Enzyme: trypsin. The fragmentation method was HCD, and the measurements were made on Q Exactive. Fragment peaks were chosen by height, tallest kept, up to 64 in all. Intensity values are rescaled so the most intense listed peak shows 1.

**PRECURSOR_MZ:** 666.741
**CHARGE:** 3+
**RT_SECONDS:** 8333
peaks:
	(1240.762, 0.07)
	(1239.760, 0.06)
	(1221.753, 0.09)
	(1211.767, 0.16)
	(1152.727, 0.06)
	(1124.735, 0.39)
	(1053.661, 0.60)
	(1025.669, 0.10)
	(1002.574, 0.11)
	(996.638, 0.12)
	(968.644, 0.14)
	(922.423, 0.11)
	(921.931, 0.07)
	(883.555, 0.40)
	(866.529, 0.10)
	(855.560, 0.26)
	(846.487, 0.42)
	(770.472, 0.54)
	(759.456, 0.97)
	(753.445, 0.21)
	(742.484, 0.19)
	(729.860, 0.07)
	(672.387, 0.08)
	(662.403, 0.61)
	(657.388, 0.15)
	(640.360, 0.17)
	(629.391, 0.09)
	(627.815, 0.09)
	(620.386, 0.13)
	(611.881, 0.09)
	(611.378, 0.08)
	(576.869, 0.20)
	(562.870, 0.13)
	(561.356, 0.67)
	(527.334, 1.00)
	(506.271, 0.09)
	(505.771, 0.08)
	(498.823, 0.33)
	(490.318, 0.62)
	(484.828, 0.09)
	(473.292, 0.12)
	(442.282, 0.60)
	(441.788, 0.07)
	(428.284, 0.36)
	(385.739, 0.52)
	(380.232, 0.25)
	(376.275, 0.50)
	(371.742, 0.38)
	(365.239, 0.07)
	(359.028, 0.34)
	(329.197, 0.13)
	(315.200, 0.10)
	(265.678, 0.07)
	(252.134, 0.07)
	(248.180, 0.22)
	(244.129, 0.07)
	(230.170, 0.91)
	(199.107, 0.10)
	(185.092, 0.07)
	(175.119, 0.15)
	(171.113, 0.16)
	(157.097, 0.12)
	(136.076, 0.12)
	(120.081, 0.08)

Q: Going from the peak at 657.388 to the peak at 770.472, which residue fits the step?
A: The difference is 113.084, which corresponds to leucine or isoleucine (L/I), residue mass 113.084.

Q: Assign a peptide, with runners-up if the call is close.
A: (+229.16)-REAALILGVSPTANK(+229.16)
Probability correct: 99%
Close rivals: none in contention

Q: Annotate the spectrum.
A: 157.097: int. GV, 171.113: int. LG, 185.092: int. SP, 199.107: int. PT, 230.170: cleaved tag, 244.129: int. GVS, 329.197: b_4^2, 376.275: y_1, 380.232: y_5^2, 385.739: b_5^2, 442.282: b_6^2, 473.292: y_2-NH3, 490.318: y_2, 498.823: b_7^2, 527.334: b_8^2, 561.356: y_3, 576.869: b_9^2, 611.378: b_10-H2O^2, 611.881: b_10-H2O^2 13C, 620.386: b_10^2, 629.391: a_4, 640.360: b_4-NH3, 657.388: b_4, 662.403: y_4, 753.445: b_5-NH3, 759.456: y_5, 770.472: b_5, 846.487: y_6, 855.560: a_6, 866.529: b_6-NH3, 883.555: b_6, 968.644: a_7, 996.638: b_7, 1002.574: y_8, 1025.669: a_8, 1053.661: b_8, 1124.735: a_9, 1152.727: b_9, 1211.767: a_10, 1221.753: b_10-H2O, 1239.760: b_10, 1240.762: b_10 13C